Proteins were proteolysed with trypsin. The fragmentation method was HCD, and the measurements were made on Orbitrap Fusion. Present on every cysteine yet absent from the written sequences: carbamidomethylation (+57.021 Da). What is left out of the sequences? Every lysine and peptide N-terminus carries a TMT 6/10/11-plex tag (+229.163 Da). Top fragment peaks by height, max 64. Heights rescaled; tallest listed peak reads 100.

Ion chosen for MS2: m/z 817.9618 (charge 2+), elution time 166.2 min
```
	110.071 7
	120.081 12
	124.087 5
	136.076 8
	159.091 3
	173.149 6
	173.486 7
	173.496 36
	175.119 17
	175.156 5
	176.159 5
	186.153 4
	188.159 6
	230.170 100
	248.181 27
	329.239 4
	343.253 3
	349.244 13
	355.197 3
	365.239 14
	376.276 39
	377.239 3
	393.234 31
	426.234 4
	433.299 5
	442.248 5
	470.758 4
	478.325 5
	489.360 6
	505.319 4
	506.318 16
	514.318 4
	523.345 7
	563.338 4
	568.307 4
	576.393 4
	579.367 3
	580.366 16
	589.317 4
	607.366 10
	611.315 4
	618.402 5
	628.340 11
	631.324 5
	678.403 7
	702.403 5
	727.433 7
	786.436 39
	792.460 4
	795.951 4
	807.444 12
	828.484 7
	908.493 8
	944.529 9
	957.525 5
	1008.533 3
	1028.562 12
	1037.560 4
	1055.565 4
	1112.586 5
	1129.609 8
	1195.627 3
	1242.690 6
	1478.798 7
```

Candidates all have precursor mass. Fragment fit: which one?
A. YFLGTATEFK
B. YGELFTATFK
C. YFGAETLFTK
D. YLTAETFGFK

Selected: D, YLTAETFGFK.

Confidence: 99%
Explained peaks: immonium F at 120.081; immonium Y at 136.076; whole tag at 230.170; a1 at 365.239; y1 at 376.276; b1 at 393.234; y6-17^2+ at 470.758; a2 at 478.325; b2 at 506.318; y2 at 523.345; y3-17 at 563.338; a3 at 579.367; y3 at 580.366; b3 at 607.366; b4 at 678.403; y4 at 727.433; b5 at 807.444; y5 at 828.484; b6 at 908.493; y6 at 957.525; y7 at 1028.562; b7-18 at 1037.560; b7 at 1055.565; b8 at 1112.586; y8 at 1129.609; y9 at 1242.690